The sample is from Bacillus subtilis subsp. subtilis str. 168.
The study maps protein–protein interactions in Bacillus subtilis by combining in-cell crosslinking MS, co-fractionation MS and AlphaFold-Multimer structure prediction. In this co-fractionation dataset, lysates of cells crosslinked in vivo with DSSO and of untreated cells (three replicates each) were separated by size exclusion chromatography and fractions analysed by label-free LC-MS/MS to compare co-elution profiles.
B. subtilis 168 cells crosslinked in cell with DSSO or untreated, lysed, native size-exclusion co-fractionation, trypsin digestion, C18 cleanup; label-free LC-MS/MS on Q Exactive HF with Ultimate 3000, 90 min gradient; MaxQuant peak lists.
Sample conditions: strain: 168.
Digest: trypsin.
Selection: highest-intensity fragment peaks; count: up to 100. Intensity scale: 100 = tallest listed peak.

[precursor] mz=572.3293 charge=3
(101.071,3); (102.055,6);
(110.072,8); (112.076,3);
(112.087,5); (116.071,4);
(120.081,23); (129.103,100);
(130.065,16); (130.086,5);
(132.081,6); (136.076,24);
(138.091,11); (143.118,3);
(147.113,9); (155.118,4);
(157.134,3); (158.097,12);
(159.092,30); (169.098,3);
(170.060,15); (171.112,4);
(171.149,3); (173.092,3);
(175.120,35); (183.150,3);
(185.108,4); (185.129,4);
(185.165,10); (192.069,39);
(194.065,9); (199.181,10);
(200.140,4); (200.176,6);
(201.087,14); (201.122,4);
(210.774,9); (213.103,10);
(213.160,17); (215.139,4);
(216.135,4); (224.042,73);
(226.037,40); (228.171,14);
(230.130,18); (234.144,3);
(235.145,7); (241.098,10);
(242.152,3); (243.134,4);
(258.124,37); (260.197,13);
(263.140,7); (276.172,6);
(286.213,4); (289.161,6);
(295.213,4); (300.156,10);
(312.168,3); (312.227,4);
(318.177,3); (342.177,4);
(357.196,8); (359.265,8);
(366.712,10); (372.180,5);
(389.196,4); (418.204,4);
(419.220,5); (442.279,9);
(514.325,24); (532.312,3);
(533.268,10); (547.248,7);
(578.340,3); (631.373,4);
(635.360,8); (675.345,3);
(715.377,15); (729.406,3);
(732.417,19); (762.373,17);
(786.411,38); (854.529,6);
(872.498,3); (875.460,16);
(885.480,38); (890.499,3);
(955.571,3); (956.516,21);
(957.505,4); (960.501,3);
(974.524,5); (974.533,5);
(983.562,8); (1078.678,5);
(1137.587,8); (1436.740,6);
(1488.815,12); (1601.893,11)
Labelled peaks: 175.120 is y1 +R | 578.340 is y4 +QFK | 635.360 is y5 +G | 732.417 is y6 +P | 366.712 is y6++ | 1488.815 is y13 | 1601.893 is y14 +I | 854.529 is b8 | 983.562 is b9 +E | 199.181 is a2 | 955.571 is a9 | 101.071 is imm. Q | 102.055 is imm. E | 112.087 is imm. R-NH3 | 120.081 is imm. F
Suggested sequence: IIARPFVGEPGQFKR 0.90
Mods: none
Chemical formula: C80H127N23O19
Mass error: -1.0 ppm
Cleavages seen: 7 of 14
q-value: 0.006
From protein: Phosphopentomutase (drm, P46353)
Residues: 196-210
Species: Bacillus subtilis
Measured neutral mass: 1713.966 Da
Residues whose order the peaks leave open: A3-G8, Q12-K14